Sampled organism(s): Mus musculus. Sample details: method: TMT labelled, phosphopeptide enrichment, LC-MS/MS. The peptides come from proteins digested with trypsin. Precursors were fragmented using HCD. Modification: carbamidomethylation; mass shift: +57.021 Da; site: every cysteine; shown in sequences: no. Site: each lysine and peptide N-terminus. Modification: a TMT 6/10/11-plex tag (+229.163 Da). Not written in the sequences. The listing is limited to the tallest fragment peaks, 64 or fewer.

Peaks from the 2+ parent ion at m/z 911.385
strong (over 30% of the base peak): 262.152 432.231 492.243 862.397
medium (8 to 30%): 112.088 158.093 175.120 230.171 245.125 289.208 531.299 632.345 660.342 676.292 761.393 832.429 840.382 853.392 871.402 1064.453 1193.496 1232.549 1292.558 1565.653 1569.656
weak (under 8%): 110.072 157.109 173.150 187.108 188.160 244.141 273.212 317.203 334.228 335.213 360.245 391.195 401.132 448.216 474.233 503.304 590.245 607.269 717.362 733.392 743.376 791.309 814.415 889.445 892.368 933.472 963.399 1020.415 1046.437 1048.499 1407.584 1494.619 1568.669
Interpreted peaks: 862.397: parent-H3PO4(2+), 262.152: y2, 492.243: y4, 432.231: b2, 175.120: y1, 230.171: intact tag, 660.342: b4, 531.299: b3, 761.393: b5, 832.429: b6, 1064.453: y10-H3PO4, 1232.549: b10-H3PO4, 158.093: y1-NH3, 1292.558: y12-H3PO4, 676.292: y6-H3PO4, 245.125: y2-NH3, 112.088: Imm-R-NH3, 1193.496: y11-H3PO4, 632.345: a4, 289.208: a1, 317.203: b1, 743.376: b5-H2O, 1048.499: b8, 933.472: b7, 814.415: b6-H2O, 733.392: a5, 474.233: y4-H2O, 963.399: y9-H3PO4, 590.245: y5-NH3, 607.269: y5, 1407.584: y13-H3PO4, 892.368: y8-H3PO4, 391.195: y3, 503.304: a3, 244.141: y2-H2O, 157.109: y1-H2O
ID: SDVETATDS[+79.9663]DTESR (0.99)
Modified residues: phosphorylation on S9; Matched intensity: 80%; Neutral mass: 1820.755 Da; Residues whose order the peaks leave open: none